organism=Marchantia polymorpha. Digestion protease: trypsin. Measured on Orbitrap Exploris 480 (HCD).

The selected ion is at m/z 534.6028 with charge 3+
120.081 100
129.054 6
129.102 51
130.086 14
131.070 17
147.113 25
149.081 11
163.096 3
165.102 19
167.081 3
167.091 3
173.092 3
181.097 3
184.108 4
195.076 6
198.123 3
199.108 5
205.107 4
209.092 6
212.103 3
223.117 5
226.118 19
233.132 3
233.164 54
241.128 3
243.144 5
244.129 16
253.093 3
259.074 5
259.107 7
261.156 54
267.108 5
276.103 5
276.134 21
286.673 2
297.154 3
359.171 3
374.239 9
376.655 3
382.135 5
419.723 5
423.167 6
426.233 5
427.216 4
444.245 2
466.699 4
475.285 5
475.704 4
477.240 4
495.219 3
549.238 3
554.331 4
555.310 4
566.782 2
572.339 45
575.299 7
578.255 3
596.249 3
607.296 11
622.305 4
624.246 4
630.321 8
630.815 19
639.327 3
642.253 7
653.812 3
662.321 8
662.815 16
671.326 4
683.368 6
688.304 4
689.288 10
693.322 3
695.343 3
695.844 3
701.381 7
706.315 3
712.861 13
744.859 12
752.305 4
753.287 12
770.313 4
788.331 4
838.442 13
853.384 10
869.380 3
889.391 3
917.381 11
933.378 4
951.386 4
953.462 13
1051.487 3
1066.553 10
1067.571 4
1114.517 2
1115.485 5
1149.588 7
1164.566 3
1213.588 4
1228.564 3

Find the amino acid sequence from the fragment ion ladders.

Precursor record: m/z 534.6028 | charge 3+ | neutral mass 1600.787 Da.

y ladder, starting at 19.018 for water plus a proton, read from the C-terminus:
y1 147.113: +128.095 = K
y3 374.239: +227.126 = possibly A + R, or L/I + N, or Q + V
y4 475.285: +101.046 = T
y5 572.339: +97.054 = P
y6 701.381: +129.042 = E
y7 838.442: +137.061 = H
y8 953.462: +115.020 = D
y9 1066.553: +113.091 = L/I
y10 1213.588: +147.035 = M(+15.99)
The gap from the last y ion to the whole peptide (MH+) is 388.21, which corresponds to a stretch of undetermined residues

b ladder as read from the N-terminus, with a proton (1.007) as the base:
b2 261.156: +260.149 = possibly F + L/I
b ion 1228.564: +967.408 = a stretch of undetermined residues
Last b ion to MH+ minus water: 355.22 = a stretch of undetermined residues

b 261.156 plus y 1213.588 differs from the neutral mass plus two protons by 128.06 = Q

Partial sequence: {260.149}QM[Oxidation]LDHEPT{227.126}K. L stands for leucine or isoleucine, which have the same mass.

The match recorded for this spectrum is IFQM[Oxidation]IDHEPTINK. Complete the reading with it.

IF accounts for the 260.149 gap (calc. 260.152).
IN accounts for the 227.126 gap (calc. 227.127).
Total: 1600.792 Da calculated, 1600.787 Da from the precursor.

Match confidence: firm
Ions assigned: imm(F) at 120.081, y1-H2O at 129.102, y1-NH3 at 130.086, y1 at 147.113, internal-PT-H2O at 181.097, internal-PT at 199.108, a2 at 233.164, y2-H2O at 243.144, y2-NH3 at 244.129, internal-DH at 253.093, b2 at 261.156, internal-HE at 267.108, internal-QM[Oxidation] at 276.103, internal-FQ at 276.134, y5++ at 286.673, y3 at 374.239, internal-DHE at 382.135, y7++ at 419.723, internal-FQM[Oxidation] at 423.167, internal-PTIN at 426.233, y4 at 475.285, y8++ at 477.240, internal-IDHE at 495.219, y5-H2O at 554.331, y5-NH3 at 555.310, y5 at 572.339, y10-CH4SO++ at 575.299, y10++ at 607.296, b11-H2O++ at 662.321, b11-NH3++ at 662.815, b11++ at 671.326, y6-H2O at 683.368, y6 at 701.381, y12-CH4SO++ at 712.861, y12++ at 744.859, y7 at 838.442, y8 at 953.462, y9 at 1066.553, y10-CH4SO at 1149.588, b10-CH4SO at 1164.566, y10 at 1213.588, b10 at 1228.564